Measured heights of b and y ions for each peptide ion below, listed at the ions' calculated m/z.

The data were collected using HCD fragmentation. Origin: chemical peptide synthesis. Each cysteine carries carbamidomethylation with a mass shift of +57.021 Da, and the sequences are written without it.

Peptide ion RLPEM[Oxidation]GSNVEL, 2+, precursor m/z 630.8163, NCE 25
ion 132.1019: 10 <y1>
ion 261.1445: 16 <y2>
ion 270.1924: 19 <b2>
ion 350.6760: 3 <b6^2>
ion 360.2129: 4 <y3>
ion 394.1920: 3 <b7^2>
ion 451.2134: 16 <b8^2>
ion 474.2558: 1 <y4>
ion 496.2878: 6 <b4>
ion 500.7477: 100 <b9^2>
ion 565.2690: 44 <b10^2>
ion 618.3093: 1 <y6>
ion 643.3232: 9 <b5>
ion 700.3447: 4 <b6>
ion 765.3447: 2 <y7>
ion 787.3767: 11 <b7>
ion 901.4196: 45 <b8>
ion 991.4401: 9 <y9>
ion 1000.4880: 79 <b9>
ion 1129.5306: 22 <b10>

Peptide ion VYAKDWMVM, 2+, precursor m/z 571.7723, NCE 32
ion 150.0583: 100 <y1>
ion 249.1267: 48 <y2>
ion 263.1390: 25 <b2>
ion 577.2980: 20 <b5>
ion 763.3774: 23 <b6>
ion 880.4056: 30 <y7>
ion 894.4178: 56 <b7>

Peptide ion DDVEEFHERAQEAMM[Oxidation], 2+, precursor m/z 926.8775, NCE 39
ion 166.0532: 100 <y1>
ion 231.0612: 63 <b2>
ion 297.0937: 34 <y2>
ion 330.1296: 45 <b3>
ion 459.1722: 22 <b4>
ion 579.2465: 16 <b9^2>
ion 588.2148: 12 <b5>
ion 678.7944: 14 <b11^2>
ion 743.3157: 22 <b12^2>
ion 872.3421: 6 <b7>
ion 981.4128: 6 <y8>
ion 1001.3847: 7 <b8>
ion 1118.4717: 10 <y9>
ion 1157.4858: 12 <b9>

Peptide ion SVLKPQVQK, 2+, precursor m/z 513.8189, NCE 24
ion 147.1128: 21 <y1>
ion 187.1077: 45 <b2>
ion 275.1714: 8 <y2>
ion 300.1918: 18 <b3>
ion 364.2267: 8 <y6^2>
ion 374.2398: 4 <y3>
ion 376.7369: 2 <b7^2>
ion 420.7687: 67 <y7^2>
ion 428.2867: 4 <b4>
ion 440.7662: 4 <b8^2>
ion 470.3029: 5 <y8^2>
ion 599.3511: 100 <y5>
ion 653.3981: 7 <b6>
ion 727.4461: 34 <y6>
ion 752.4665: 19 <b7>
ion 840.5302: 46 <y7>
ion 880.5251: 23 <b8>

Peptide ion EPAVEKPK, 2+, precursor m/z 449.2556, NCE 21
ion 147.1128: 6 <y1>
ion 227.1026: 6 <b2>
ion 244.1656: 37 <y2>
ion 300.6894: 9 <y5^2>
ion 336.2080: 42 <y6^2>
ion 372.2605: 51 <y3>
ion 384.7343: 36 <y7^2>
ion 397.2082: 2 <b4>
ion 501.3031: 100 <y4>
ion 526.2507: 3 <b5>
ion 600.3715: 23 <y5>
ion 671.4086: 53 <y6>
ion 751.3985: 7 <b7>